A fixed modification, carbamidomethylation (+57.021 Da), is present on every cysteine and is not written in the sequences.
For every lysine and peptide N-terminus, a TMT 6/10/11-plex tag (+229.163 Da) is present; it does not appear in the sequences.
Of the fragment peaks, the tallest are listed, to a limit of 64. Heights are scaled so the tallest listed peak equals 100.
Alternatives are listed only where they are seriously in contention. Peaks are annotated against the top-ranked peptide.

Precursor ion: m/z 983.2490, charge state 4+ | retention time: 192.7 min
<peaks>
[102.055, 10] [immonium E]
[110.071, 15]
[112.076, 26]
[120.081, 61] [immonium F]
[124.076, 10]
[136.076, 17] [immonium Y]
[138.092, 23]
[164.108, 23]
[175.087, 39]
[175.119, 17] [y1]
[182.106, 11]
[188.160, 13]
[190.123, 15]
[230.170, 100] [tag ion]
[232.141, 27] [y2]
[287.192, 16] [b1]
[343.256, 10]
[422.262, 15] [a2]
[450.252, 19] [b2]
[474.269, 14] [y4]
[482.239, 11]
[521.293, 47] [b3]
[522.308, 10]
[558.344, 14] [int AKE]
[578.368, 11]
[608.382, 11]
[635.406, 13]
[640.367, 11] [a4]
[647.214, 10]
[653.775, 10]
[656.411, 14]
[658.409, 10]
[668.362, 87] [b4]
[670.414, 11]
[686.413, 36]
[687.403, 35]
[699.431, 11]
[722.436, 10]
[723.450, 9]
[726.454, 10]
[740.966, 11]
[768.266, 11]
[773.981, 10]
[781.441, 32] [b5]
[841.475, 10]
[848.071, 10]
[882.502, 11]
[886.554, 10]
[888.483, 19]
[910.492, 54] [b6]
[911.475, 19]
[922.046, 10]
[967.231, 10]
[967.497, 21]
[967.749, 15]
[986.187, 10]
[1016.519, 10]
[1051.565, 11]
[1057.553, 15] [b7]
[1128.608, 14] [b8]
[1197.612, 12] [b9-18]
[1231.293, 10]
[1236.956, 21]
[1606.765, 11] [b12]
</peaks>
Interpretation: GYAFIEFASFEDAKEALNSCNKM[Oxidation]EIEGR
Assignment confidence: 0.90
Other candidates: none
Formula: C165[13C]12H272N39[15N]3O54S2 | Calculated monoisotopic mass: 3928.9584 Da | Explained intensity: 48% | Observed mass: 3928.967 Da | Stretches of unproven order: S9-D12, A13-E24, I25-E26

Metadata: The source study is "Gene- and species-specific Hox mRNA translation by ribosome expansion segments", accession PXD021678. The biological material was derived from Mus musculus. The sample: strain: C3H/10T1/2; material: cell lysate; extract: 4xS1m aptamer RNA pulldown, RNase A eluate. Protease: trypsin. Spectra were recorded on LTQ Orbitrap Elite using HCD fragmentation.